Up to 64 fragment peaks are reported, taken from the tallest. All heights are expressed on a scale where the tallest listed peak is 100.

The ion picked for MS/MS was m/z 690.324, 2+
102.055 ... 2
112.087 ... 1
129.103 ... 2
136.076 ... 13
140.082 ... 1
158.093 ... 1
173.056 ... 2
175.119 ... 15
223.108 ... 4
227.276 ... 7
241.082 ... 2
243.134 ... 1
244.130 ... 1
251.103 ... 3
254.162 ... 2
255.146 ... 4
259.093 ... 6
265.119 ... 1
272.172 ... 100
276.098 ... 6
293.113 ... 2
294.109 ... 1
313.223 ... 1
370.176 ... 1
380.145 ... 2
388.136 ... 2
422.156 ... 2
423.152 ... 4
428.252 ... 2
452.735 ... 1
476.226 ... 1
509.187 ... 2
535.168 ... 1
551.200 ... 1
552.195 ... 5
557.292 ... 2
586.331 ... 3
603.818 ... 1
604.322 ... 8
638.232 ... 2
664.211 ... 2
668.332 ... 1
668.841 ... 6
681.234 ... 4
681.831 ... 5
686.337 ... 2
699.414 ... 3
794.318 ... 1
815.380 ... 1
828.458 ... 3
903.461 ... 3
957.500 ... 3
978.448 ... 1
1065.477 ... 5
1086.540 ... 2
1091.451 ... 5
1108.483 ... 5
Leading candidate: (+43.01)-SYEEELAKDPR (0.90)
Chemical formula: C58H90N16O23 | Calculated mass: 1378.6365 Da | Cleavages seen: 7 of 10
Peaks accounted for:
102.055 ... 2 (Imm-E)
112.087 ... 1 (Imm-R-NH3)
129.103 ... 2 (n/a)
136.076 ... 13 (Imm-Y)
140.082 ... 1 (n/a)
158.093 ... 1 (y1-NH3)
173.056 ... 2 (n/a)
175.119 ... 15 (y1)
223.108 ... 4 (n/a)
227.276 ... 7 (n/a)
241.082 ... 2 (int EE-H2O)
243.134 ... 1 (int EL)
244.130 ... 1 (int KD)
251.103 ... 3 (n/a)
254.162 ... 2 (y2-H2O)
255.146 ... 4 (y2-NH3)
259.093 ... 6 (int EE)
265.119 ... 1 (int YE-CO)
272.172 ... 100 (y2)
276.098 ... 6 (b2-H2O)
293.113 ... 2 (int YE)
294.109 ... 1 (b2)
313.223 ... 1 (int LAK)
370.176 ... 1 (y3-NH3)
380.145 ... 2 (n/a)
388.136 ... 2 (int EEE)
422.156 ... 2 (int YEE)
423.152 ... 4 (b3)
428.252 ... 2 (int LAKD)
452.735 ... 1 (n/a)
476.226 ... 1 (n/a)
509.187 ... 2 (n/a)
535.168 ... 1 (n/a)
551.200 ... 1 (int YEEE)
552.195 ... 5 (b4)
557.292 ... 2 (n/a)
586.331 ... 3 (y5)
603.818 ... 1 (n/a)
604.322 ... 8 (n/a)
638.232 ... 2 (n/a)
664.211 ... 2 (n/a)
668.332 ... 1 (n/a)
668.841 ... 6 (n/a)
681.234 ... 4 (b5)
681.831 ... 5 (n/a)
686.337 ... 2 (n/a)
699.414 ... 3 (y6)
794.318 ... 1 (b6)
815.380 ... 1 (n/a)
828.458 ... 3 (y7)
903.461 ... 3 (n/a)
957.500 ... 3 (y8)
978.448 ... 1 (n/a)
1065.477 ... 5 (n/a)
1086.540 ... 2 (y9)
1091.451 ... 5 (b9-NH3)
1108.483 ... 5 (b9)

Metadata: The peptides result from digestion with trypsin. These are HCD spectra.